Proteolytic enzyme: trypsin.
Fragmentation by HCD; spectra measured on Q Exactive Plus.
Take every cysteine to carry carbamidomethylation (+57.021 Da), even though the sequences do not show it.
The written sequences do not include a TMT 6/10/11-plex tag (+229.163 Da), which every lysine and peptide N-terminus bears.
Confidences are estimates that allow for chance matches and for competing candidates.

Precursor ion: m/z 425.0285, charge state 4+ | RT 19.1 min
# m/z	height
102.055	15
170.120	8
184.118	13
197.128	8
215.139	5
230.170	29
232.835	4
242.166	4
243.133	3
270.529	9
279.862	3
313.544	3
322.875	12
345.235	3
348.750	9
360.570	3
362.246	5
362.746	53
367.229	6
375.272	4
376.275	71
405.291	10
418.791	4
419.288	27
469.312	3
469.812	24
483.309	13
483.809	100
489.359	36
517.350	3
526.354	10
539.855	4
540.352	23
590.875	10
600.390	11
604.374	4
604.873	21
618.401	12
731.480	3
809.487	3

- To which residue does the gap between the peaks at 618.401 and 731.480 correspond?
  The gap comes to 113.079. The residue that fits is leucine or isoleucine (L/I), residue mass 113.084.

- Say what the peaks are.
  imm E 102.055
b1(2+) 184.118
internal LE-CO 215.139
intact tag 230.170
b2(3+) 242.166
internal LE 243.133
b3(3+) 279.862
b4(3+) 322.875
b5(3+) 360.570
b2(2+) 362.746
b1 367.229
y1 376.275
b3(2+) 419.288
b4(2+) 483.809
y2 489.359
b5(2+) 540.352
y3-H2O 600.390
b6(2+) 604.873
y3 618.401
y4 731.480

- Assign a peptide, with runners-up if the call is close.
  1) HKLELEIK | firm, 99%

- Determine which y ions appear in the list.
  y1, y2, y3 and y4.